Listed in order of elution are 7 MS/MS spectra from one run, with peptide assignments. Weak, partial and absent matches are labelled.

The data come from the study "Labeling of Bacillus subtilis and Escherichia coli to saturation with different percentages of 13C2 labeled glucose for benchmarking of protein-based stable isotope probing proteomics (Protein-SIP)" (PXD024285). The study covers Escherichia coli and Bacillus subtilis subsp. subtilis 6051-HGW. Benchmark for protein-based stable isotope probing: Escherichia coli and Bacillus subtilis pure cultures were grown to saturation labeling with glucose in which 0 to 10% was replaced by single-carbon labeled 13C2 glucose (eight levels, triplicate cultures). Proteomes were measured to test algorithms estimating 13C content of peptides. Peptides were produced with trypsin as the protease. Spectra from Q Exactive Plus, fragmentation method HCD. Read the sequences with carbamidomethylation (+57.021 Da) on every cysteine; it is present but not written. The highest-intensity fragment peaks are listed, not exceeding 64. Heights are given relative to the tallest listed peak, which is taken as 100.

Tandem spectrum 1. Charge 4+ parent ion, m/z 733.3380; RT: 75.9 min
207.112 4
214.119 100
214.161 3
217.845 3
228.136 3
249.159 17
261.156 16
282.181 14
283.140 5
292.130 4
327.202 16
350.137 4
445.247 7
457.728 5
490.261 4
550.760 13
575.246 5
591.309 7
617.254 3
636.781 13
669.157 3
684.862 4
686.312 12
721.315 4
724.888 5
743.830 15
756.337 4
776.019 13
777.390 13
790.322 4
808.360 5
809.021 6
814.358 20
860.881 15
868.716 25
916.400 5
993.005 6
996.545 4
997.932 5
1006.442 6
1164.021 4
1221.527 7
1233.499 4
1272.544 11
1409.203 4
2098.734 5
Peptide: VNIYN(deam)GKEYQSFDVGDADHWTTQNK (confidence 0.70); else VNIYNGKEYQSFDVGDADHWTTQNK via the M+1 peak (confidence 0.15)
The extra dalton could be deamidation or an isotope peak.
Ions assigned (top candidate): {"b(2)": 214.119, "internal NI": 228.136, "y(2)": 261.156, "internal YQ": 292.130, "b(3)": 327.202, "internal SFD": 350.137, "y(7)++": 457.728, "b(4)": 490.261, "y(9)++": 550.760, "y(5)": 591.309, "y(11)++": 636.781, "y(12)++": 686.312, "y(13)++": 743.830, "y(20)+++": 776.019, "y(6)": 777.390, "y(14)-H2O++": 808.360, "b(21)+++": 814.358, "y(15)++": 860.881, "y(22)+++": 868.716, "y(16)-NH3++": 916.400, "y(17)-NH3++": 997.932, "y(17)++": 1006.442}

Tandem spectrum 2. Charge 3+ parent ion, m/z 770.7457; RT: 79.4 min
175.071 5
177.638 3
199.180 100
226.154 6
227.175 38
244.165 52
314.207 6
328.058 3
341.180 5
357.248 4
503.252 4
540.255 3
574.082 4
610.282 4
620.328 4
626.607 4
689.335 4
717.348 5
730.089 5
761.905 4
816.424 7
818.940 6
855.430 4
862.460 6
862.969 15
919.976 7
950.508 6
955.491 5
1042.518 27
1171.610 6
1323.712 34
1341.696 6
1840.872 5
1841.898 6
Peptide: LISSAN(deam)SANKPYIEVTYTIPK (confidence 0.90); else LISSANSAN(deam)KPYIEVTYTIPK (confidence 0.05)
The site of the modification is ambiguous.
Explained intensity: 75%
Bonds covered: 10 of 20
Ions assigned (top candidate): {"internal SS": 175.071, "a(2)": 199.180, "y(2)-H2O": 226.154, "b(2)": 227.175, "y(2)": 244.165, "b(3)": 314.207, "y(3)": 357.248, "y(14)++": 818.940, "y(15)++": 862.460, "y(16)++": 919.976, "y(8)": 950.508, "y(17)++": 955.491, "y(19)++": 1042.518, "y(11)": 1323.712}

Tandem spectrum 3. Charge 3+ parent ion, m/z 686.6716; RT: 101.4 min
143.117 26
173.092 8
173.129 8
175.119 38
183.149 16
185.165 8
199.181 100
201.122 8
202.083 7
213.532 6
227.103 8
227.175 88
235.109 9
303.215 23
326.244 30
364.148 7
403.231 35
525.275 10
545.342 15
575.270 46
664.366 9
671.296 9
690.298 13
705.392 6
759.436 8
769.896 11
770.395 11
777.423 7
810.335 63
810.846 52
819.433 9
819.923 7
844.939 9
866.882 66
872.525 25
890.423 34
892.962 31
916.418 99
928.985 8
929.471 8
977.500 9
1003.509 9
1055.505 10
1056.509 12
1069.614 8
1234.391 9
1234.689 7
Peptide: LIVLYDSNDISLDGDLDR plus a sodium ion in place of a proton (+21.982 Da), site not determined (confidence 0.90)
Ions assigned: {"internal IS-CO": 173.129, "y(1)": 175.119, "a(2)": 199.181, "internal IS": 201.122, "internal SN": 202.083, "b(2)": 227.175, "b(3)": 326.244, "y(3)": 403.231, "y(5)": 575.270, "y(12)++": 671.296, "y(6)": 690.298, "y(14)++": 810.335, "y(15)++": 866.882, "y(8)": 890.423, "y(16)++": 916.418, "y(9)": 1003.509, "b(9)": 1055.505, "b(9) M+1": 1056.509}

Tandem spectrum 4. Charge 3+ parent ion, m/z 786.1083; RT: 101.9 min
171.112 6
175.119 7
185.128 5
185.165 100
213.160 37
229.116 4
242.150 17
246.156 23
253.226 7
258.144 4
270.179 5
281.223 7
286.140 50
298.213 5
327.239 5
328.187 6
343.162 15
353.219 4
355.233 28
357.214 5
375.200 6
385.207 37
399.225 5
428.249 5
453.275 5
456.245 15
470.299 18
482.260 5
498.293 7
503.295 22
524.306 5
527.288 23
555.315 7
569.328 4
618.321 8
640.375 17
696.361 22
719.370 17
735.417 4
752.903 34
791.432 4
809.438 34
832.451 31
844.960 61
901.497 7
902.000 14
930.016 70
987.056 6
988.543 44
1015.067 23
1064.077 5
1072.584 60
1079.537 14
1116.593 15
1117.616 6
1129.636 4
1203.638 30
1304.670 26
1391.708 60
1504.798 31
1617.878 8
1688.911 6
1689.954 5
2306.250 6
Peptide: VLN(deam)GLGIAIISTSQGVLTDKEAR (confidence 0.99)
Explained intensity: 87%
Bonds covered: 20 of 22
Ions assigned: {"internal GL": 171.112, "y(1)": 175.119, "internal IA": 185.128, "a(2)": 185.165, "b(2)": 213.160, "internal LN(deam)": 229.116, "internal GIA": 242.150, "y(2)": 246.156, "internal KE": 258.144, "internal GVL": 270.179, "internal LN(deam)G": 286.140, "internal IAI": 298.213, "b(3)": 328.187, "internal N(deam)GLG": 343.162, "internal LGIA": 355.233, "a(4)": 357.214, "y(3)": 375.200, "b(4)": 385.207, "internal LN(deam)GL": 399.225, "a(5)": 470.299, "b(5)": 498.293, "y(4)": 503.295, "b(6)": 555.315, "y(5)": 618.321, "y(13)++": 696.361, "y(6)": 719.370, "y(14)++": 752.903, "y(15)++": 809.438, "y(7)": 832.451, "y(16)++": 844.960, "y(17)++": 901.497, "y(17)++ M+1": 902.000, "y(18)++": 930.016, "y(9)": 988.543, "y(20)++": 1015.067, "y(21)-NH3++": 1064.077, "y(21)++": 1072.584, "y(10)": 1116.593, "y(11)": 1203.638, "y(12)": 1304.670, "y(13)": 1391.708, "y(14)": 1504.798, "y(15)": 1617.878, "y(16)": 1688.911}

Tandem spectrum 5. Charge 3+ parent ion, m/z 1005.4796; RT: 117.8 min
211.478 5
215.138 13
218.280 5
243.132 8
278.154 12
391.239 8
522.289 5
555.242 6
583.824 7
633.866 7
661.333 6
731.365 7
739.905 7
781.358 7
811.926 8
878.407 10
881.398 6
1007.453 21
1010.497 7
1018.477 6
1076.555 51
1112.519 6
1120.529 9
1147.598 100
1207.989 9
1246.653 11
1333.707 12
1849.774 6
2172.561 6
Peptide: EIYETLEEIADSCQSVANN(deam)LETIIMK (confidence 0.45); else EIYETLEEIADSCQSVAN(deam)NLETIIMK (confidence 0.40); else anything else (confidence 0.15)
The site of the modification is ambiguous.
Ions assigned (top candidate): {"a(2)": 215.138, "b(2)": 243.132, "y(2)": 278.154, "y(3)": 391.239, "b(6)-H2O": 731.365, "b(7)": 878.407, "b(8)": 1007.453, "y(9)": 1076.555, "b(9)": 1120.529, "y(10)": 1147.598, "y(11)": 1246.653, "y(12)": 1333.707, "b(16)-H2O": 1849.774}

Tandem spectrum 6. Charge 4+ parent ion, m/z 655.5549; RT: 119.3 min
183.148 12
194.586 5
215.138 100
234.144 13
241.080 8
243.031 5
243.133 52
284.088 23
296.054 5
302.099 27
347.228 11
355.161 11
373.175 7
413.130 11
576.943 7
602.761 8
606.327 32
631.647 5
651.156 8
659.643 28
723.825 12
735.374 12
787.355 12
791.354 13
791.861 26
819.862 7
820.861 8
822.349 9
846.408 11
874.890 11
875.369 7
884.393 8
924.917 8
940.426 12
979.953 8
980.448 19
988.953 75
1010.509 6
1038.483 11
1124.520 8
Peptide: LEEGDVPLEQAINYFQEGMALSK plus a calcium ion in place of two protons (+37.947 Da), site not determined (confidence 0.40); else anything else (confidence 0.60)
Ions assigned: {"a(2)": 215.138, "y(2)": 234.144, "b(2)": 243.133, "internal EGD-H2O": 284.088, "internal E(ca)Q": 296.054, "internal EGD": 302.099, "y(3)": 347.228, "y(6)": 606.327, "y(7)": 735.374, "y(8)-NH3": 846.408, "y(15)-H2O++": 874.890, "y(15)-NH3++": 875.369, "y(16)++": 940.426, "y(17)-H2O++": 979.953, "y(17)-NH3++": 980.448, "y(17)++": 988.953, "y(9)": 1010.509, "y(18)++": 1038.483, "y(20)++": 1124.520}

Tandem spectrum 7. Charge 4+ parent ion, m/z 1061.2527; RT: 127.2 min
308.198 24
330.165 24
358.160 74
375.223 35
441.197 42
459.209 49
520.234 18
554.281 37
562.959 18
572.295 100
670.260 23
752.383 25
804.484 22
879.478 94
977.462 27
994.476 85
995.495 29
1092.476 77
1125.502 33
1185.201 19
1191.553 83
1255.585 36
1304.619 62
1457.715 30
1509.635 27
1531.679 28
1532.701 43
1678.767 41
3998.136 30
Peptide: TLDELPPLPENAEEDVLQEEADLFFENFNQTFEDIK via the M+3 peak (confidence 0.85); else anything else (confidence 0.15)
Explained intensity: 58%
Bonds covered: 10 of 35
Ions assigned: {"internal LPP": 308.198, "b(3)": 330.165, "internal LDE": 358.160, "y(3)": 375.223, "b(4)-H2O": 441.197, "b(4)": 459.209, "b(5)-H2O": 554.281, "b(5)": 572.295, "y(6)": 752.383, "b(8)": 879.478, "y(8)-NH3": 977.462, "y(8)": 994.476, "y(10)": 1255.585, "y(12)": 1531.679, "y(13)": 1678.767}